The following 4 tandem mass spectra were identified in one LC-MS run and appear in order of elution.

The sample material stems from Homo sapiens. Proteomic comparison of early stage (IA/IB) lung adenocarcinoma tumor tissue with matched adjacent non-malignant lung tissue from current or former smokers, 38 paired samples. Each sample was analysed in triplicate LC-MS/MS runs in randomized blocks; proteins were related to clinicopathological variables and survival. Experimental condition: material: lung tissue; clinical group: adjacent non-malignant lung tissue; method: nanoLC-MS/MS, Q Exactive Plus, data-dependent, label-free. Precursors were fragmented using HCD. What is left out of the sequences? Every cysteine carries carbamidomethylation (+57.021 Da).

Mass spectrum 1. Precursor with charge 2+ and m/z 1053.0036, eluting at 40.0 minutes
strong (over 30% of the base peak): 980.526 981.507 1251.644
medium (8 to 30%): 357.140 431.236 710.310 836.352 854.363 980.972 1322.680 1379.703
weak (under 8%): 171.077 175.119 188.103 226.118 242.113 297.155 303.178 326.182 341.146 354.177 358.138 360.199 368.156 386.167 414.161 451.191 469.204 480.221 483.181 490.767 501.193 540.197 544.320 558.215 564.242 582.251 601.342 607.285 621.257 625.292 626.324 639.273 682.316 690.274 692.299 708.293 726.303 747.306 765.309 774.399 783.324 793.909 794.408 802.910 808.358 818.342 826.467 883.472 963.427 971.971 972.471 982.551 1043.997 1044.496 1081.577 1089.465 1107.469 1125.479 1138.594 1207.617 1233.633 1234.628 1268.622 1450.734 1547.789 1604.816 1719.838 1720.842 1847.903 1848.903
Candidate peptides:
  (+43.01)-RGDEGPAGSPGVKGQPGADGPR (0.90)
Fragment ions: y1 = 175.12 | y11 = 1081.58 | y12 = 1138.59 | y14 = 1322.68 | y15 = 1379.70 | y16 = 1450.73 | y17 = 1547.79 | y17 2+ = 774.40 | y18 = 1604.82 | y18 2+ = 802.91 | y18-H2O 2+ = 793.91 | prec-H2O 2+ = 1044.00 | prec-NH3 2+ = 1044.50 | y18-H2O 2+ isotope = 794.41

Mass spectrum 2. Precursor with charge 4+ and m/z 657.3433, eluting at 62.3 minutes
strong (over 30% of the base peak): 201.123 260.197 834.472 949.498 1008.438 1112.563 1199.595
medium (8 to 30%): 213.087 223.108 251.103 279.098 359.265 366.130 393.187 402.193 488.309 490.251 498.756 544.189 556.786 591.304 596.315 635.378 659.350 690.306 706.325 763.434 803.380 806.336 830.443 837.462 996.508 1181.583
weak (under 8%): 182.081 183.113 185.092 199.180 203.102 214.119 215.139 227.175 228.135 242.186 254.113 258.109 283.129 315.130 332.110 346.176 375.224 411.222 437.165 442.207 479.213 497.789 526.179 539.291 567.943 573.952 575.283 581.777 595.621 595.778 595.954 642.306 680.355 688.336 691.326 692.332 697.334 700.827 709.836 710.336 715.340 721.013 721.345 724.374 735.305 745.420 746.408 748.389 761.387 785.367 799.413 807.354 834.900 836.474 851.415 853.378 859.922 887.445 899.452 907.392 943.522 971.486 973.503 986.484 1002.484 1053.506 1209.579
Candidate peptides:
  IVVCEMLSQPRISYDAQFEVIK picked at isotope +1 (0.90)
Fragment ions: y2 = 260.20 | y3 = 359.27 | y4 = 488.31 | y5 = 635.38 | y6 = 763.43 | y7 = 834.47 | y8 = 949.50 | y9 = 1112.56 | y9 2+ = 556.79 | y10 = 1199.60 | y2-H2O = 242.19 | y6-H2O = 745.42 | y6-NH3 = 746.41 | y10-H2O = 1181.58 | b13-H2O 2+ = 748.39 | b15-H2O 2+ = 887.45 | int LS-H2O = 183.11 | int LS = 201.12 | int SY-CO = 223.11 | int SY = 251.10 | int YD = 279.10 | int DAQ = 315.13 | int SYD = 366.13 | int SYDA = 437.17 | int ISYD = 479.21

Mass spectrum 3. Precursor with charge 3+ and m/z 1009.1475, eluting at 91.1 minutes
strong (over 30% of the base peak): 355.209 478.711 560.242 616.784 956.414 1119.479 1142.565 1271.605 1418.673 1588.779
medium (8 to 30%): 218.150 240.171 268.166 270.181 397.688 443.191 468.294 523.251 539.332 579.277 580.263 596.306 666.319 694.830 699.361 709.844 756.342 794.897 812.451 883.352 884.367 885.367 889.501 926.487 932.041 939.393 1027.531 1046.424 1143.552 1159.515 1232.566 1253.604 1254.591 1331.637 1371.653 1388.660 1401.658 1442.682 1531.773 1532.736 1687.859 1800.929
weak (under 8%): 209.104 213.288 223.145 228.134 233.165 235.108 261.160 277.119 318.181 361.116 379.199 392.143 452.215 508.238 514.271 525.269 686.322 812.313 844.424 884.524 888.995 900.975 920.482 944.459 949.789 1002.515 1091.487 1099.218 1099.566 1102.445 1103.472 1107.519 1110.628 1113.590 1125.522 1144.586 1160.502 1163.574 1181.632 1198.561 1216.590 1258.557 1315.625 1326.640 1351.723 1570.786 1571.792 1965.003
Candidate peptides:
  (+42.01)-M(+15.99)ALQEACEAYLVGLFEDTNLCAIHAK (0.90)
Fragment ions: y2 = 218.15 | y3 = 355.21 | y4 = 468.29 | y5 = 539.33 | y6 = 699.36 | y7 = 812.45 | y8 = 926.49 | y9 = 1027.53 | y9 2+ = 514.27 | y10 = 1142.57 | y11 = 1271.61 | y12 = 1418.67 | y12 2+ = 709.84 | y13 = 1531.77 | y14 = 1588.78 | y14 2+ = 794.90 | y15 = 1687.86 | y15 2+ = 844.42 | y16 = 1800.93 | y16 2+ = 900.98 | y23 2+ = 1326.64 | y10-NH3 = 1125.52 | y11-H2O = 1253.60 | y11-NH3 = 1254.59 | y12-NH3 = 1401.66 | y14-H2O = 1570.79 | int LVG = 270.18 | int GLF = 318.18 | int EAC = 361.12 | int FED = 392.14 | y14-H2O isotope = 1571.79

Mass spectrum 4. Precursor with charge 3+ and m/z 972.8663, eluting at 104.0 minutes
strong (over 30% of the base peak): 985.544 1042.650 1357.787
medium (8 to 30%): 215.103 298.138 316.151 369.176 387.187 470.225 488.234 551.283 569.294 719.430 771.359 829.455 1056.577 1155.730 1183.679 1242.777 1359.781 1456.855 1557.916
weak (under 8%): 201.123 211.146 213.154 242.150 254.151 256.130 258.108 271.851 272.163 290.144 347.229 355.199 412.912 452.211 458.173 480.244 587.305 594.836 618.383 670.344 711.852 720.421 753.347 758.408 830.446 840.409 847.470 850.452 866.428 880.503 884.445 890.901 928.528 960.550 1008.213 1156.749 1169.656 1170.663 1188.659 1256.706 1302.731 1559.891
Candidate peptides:
  (+42.01)-ADGILYAARDVTATVDSLPLITASILSK (0.90)
Fragment ions: y3 = 347.23 | y6 = 618.38 | y7 = 719.43 | y10 = 1042.65 | y11 = 1155.73 | y12 = 1242.78 | y13 = 1357.79 | y14 = 1456.86 | y15 = 1557.92 | y14-NH3 2+ = 720.42 | a3 = 258.11 | int DVT-H2O = 298.14 | int DVT = 316.15 | int DVTA = 387.19